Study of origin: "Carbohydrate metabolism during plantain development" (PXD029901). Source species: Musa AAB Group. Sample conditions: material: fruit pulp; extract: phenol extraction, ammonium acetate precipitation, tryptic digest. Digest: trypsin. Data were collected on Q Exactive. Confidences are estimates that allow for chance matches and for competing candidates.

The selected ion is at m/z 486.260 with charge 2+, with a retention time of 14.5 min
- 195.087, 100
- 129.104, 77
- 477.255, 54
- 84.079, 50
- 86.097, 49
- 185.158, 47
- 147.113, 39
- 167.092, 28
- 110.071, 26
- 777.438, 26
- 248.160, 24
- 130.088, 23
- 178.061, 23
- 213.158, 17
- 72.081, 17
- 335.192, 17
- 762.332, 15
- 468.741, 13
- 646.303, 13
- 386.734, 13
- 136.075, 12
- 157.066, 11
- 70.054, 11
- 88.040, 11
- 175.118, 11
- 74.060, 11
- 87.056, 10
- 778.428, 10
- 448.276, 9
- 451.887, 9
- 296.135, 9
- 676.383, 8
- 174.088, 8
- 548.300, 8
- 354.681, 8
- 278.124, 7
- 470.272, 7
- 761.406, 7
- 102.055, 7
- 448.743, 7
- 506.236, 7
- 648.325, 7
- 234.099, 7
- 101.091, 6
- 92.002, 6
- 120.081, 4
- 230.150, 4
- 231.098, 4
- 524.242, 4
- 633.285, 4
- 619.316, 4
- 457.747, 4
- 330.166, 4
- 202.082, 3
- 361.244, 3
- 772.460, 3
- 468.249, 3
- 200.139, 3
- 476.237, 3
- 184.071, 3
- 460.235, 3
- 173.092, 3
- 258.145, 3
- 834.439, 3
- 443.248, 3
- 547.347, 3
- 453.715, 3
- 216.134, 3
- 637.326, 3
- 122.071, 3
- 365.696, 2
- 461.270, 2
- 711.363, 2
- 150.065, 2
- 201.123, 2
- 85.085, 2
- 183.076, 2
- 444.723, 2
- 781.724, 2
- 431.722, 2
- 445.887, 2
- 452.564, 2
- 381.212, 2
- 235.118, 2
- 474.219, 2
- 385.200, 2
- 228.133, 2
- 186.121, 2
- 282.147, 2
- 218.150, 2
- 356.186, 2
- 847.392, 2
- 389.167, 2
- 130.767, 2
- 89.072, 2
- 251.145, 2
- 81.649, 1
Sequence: GHTEVLSTK
Chance of being right: 99%
Competing matches: -
Modifications: none
Calculated mass: 970.5084 Da
Matched intensity: 63%
Backbone bonds with an ion: 8 of 8
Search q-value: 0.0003
Neutral mass: 970.505 Da
Order not shown by the fragments: none
Matched peaks: imm(V) (72.081); imm(T) (74.060); imm(K-NH3) (84.079); imm(L/I) (86.097); imm(E) (102.055); imm(H) (110.071); y1-H2O (129.104); y1-NH3 (130.088); y1 (147.113); a2 (167.092); b2 (195.087); int LS (201.123); int VL (213.158); y2-H2O (230.150); int TE (231.098); y2 (248.160); b3-H2O (278.124); b3 (296.135); int TEV (330.166); y3 (335.192); int TEVL (443.248); y4 (448.276); y8-H2O++ (448.743); y8++ (457.747); precursor-H2O++ (477.255); b5-H2O (506.236); b5 (524.242); y5 (547.347); b6-H2O (619.316); b6 (637.326); y6 (676.383); y7 (777.438)